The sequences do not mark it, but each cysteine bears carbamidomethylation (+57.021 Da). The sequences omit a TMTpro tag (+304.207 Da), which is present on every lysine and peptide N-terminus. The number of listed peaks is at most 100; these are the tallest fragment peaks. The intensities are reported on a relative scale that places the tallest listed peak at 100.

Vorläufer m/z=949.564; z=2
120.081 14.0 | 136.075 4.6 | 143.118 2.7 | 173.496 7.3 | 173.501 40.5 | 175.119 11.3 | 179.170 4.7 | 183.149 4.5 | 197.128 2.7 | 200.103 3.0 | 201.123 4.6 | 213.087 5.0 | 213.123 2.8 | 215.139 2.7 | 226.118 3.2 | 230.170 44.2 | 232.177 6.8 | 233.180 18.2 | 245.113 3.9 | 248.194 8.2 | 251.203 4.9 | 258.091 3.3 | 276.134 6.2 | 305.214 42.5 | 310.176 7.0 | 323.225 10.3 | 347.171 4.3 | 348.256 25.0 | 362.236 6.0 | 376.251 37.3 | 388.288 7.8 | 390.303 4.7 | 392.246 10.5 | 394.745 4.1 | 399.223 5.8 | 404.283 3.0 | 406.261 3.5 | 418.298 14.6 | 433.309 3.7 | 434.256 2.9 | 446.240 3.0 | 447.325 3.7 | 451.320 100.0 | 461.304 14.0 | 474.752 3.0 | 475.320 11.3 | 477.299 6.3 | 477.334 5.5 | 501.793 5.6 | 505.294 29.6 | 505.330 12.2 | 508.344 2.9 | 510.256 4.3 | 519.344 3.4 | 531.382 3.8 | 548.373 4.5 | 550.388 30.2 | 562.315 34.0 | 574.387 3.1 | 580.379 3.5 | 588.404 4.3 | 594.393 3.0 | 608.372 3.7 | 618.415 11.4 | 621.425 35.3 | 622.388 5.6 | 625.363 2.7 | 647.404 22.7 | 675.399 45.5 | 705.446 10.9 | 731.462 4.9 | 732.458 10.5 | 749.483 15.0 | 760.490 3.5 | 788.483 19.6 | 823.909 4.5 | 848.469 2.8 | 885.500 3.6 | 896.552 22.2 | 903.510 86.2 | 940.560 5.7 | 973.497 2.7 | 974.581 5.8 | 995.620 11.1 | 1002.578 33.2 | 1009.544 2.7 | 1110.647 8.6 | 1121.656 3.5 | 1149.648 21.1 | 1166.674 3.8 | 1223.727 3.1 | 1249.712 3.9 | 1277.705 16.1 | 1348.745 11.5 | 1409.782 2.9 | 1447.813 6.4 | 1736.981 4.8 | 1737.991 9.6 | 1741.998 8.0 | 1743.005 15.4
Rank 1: AEGLLDVFQAVK
Confidence: near certain
Alternatives: n/a
Chemical formula: C75[13C]14H146N16[15N]4O24
Theoretical neutral mass: 1897.1170 Da
Bonds covered: 11 of 11
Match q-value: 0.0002
Taxon: Rattus norvegicus
Precursor neutral mass: 1897.113 Da
Order not fixed by the main ion series: none
Explained peaks: 451.320 [y1] | 550.388 [y2] | 621.425 [y3] | 749.483 [y4] | 896.552 [y5] | 995.620 [y6] | 1110.647 [y7] | 1223.727 [y8] | 376.251 [b1] | 505.294 [b2] | 562.315 [b3] | 675.399 [b4] | 788.483 [b5] | 903.510 [b6] | 1002.578 [b7] | 1149.648 [b8] | 1277.705 [b9] | 1348.745 [b10] | 1447.813 [b11] | 433.309 [y1-H2O] | 732.458 [y4-NH3] | 885.500 [b6-H2O] | 348.256 [a1] | 477.299 [a2] | 647.404 [a4] | 760.490 [a5] | 974.581 [a7] | 1121.656 [a8] | 1249.712 [a9] | 940.560 [prec-H2O²⁺] | 200.103 [int. QA] | 276.134 [int. FQ] | 347.171 [int. FQA] | 399.223 [int. GLLD] | 446.240 [int. VFQA] | 120.081 [imm F] | 305.214 [whole tag]

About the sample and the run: Species: Rattus norvegicus. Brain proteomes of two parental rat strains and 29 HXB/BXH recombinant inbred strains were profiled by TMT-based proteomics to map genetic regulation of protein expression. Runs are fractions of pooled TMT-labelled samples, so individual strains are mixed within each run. The sample: material: whole brain. Enzymatic digestion was performed using trypsin. Data were collected with HCD fragmentation on Orbitrap Fusion.